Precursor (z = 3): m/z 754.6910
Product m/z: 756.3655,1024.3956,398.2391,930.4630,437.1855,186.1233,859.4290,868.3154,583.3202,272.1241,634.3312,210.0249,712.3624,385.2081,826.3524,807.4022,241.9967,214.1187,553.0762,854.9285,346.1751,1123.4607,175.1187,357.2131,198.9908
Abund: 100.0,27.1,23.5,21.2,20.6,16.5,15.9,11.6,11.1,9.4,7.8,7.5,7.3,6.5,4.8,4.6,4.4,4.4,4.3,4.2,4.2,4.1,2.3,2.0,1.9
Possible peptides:
#1 NVEGGELFDGQSVAFEGQPGPK (0.90)
Modifications: none
Formula: C99H148N26O35
Precursor mass error: -3.9 ppm
Bonds covered: 6 of 21
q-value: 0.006
From protein: Cold shock DNA-binding domain protein (PP_0636, Q88Q61)
Position in protein: 42-63
Precursor neutral mass: 2261.051 Da
Residues whose order the peaks leave open: N1-V2, E3-V13, G17-Q18, P19-K22
Assigned peaks: 398.2391 (y4), 583.3202 (y6), 712.3624 (y7), 859.4290 (y8), 930.4630 (y9), 214.1187 (b2), 186.1233 (a2)

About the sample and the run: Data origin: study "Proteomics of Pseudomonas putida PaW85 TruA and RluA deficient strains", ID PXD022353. Origin (species): Pseudomonas putida KT2440. Conditions of this sample: strain: PaW85 (KT2440 isogenic); material: whole cells; genotype: wild type; medium: M9 glucose + casamino acids; time: mid-log phase. The proteins had been digested by trypsin. MS instrument: LTQ Orbitrap XL.